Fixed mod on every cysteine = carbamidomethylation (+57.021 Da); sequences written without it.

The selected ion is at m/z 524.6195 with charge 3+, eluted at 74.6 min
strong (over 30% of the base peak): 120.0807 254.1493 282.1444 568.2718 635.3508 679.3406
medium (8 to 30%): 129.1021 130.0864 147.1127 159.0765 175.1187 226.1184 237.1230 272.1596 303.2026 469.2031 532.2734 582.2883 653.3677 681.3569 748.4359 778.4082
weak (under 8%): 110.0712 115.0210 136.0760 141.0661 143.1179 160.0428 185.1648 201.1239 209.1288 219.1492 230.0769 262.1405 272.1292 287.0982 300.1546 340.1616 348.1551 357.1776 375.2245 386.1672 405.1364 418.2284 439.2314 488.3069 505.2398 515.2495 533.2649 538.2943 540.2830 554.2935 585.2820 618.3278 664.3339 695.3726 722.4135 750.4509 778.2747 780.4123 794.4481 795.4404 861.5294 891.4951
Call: VPQNEIIVFNDGVK [very high]
Modifications: none | Elemental formula: C71H114N18O22 | Calculated mass: 1570.8355 Da | Intensity explained: 41% | Precursor neutral mass: 1570.837 Da | Order not shown by the fragments: V1-N4, G12-V13
Assigned peaks:
m/z 147.1127: y1+
m/z 303.2026: y3+
m/z 418.2284: y4+
m/z 532.2734: y5+
m/z 679.3406: y6+
m/z 778.4082: y7+
m/z 891.4951: y8+
m/z 439.2314: b4+
m/z 568.2718: b5+
m/z 681.3569: b6+
m/z 794.4481: b7+
m/z 129.1021: y1-H2O+
m/z 130.0864: y1-NH3+
m/z 515.2495: y5-NH3+
m/z 664.3339: b6-NH3+
m/z 287.0982: internal NDG
m/z 340.1616: internal PQN
m/z 357.1776: internal NEI
m/z 386.1672: internal NDGV
m/z 469.2031: internal PQNE
m/z 582.2883: internal PQNEI
m/z 695.3726: internal PQNEII
m/z 120.0807: F immonium

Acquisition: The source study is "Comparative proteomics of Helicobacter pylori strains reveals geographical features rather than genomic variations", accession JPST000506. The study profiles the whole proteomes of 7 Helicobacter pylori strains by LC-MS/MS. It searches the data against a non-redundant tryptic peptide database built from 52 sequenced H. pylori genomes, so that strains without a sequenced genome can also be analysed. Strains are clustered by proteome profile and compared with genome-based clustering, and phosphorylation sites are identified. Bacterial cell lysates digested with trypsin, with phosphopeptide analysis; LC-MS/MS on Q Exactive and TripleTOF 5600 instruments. Sample details: organism: Helicobacter pylori. The enzyme used for digestion was trypsin.